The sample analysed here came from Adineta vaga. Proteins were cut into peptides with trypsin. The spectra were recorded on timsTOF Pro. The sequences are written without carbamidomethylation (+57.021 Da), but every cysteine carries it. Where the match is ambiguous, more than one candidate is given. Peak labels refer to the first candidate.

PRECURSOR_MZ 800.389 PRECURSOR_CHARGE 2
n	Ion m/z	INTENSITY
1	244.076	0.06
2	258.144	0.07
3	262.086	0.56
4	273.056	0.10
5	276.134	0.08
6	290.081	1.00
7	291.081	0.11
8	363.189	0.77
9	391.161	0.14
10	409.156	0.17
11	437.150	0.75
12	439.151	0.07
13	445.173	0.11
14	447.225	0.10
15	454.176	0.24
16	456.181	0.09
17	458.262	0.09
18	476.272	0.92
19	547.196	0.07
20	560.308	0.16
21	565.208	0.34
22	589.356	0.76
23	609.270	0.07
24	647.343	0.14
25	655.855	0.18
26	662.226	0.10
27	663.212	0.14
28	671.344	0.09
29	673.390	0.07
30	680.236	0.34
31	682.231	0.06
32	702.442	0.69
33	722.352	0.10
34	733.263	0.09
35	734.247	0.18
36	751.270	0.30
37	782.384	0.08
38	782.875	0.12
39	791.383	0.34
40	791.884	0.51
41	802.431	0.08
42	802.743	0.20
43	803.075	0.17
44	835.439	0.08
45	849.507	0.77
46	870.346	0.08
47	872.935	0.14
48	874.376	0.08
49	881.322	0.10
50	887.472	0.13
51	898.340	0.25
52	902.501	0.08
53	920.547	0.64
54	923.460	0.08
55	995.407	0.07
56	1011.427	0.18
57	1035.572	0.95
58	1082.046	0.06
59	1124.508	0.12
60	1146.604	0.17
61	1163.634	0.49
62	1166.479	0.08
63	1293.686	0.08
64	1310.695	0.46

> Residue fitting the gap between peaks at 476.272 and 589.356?
The spacing comes out at 113.084. That corresponds to leucine or isoleucine (L/I), residue mass 113.084.

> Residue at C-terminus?
The residue is lysine (K).

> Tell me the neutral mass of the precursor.
Neutral mass = 2 × (m/z − 1.00728) = 1598.763 Da.

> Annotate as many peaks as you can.
mz,ion
363.189,y3 +SEK
476.272,y4 +I
589.356,y5 +L
702.442,y6 +L
849.507,y7 +F
920.547,y8 +A
1035.572,y9 +D
1163.634,y10 +Q
1310.695,y11 +F
655.855,y11(2+)
290.081,b2 +CE
437.150,b3 +F
565.208,b4 +Q
680.236,b5 +D
751.270,b6 +A
898.340,b7 +F
1011.427,b8 +L
1124.508,b9 +L
258.144,y2-H2O
458.262,y4-H2O
1146.604,y10-NH3
1293.686,y11-NH3
647.343,y11-NH3(2+)
547.196,b4-H2O
662.226,b5-H2O
663.212,b5-NH3
733.263,b6-H2O
734.247,b6-NH3
881.322,b7-NH3
262.086,a2
409.156,a3
870.346,a7
791.383,precursor-H2O(2+)
791.884,precursor-NH3(2+)
276.134,internal FQ
391.161,internal FQD
447.225,internal DAFL

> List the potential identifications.
#1 CEFQDAFLLISEK 99%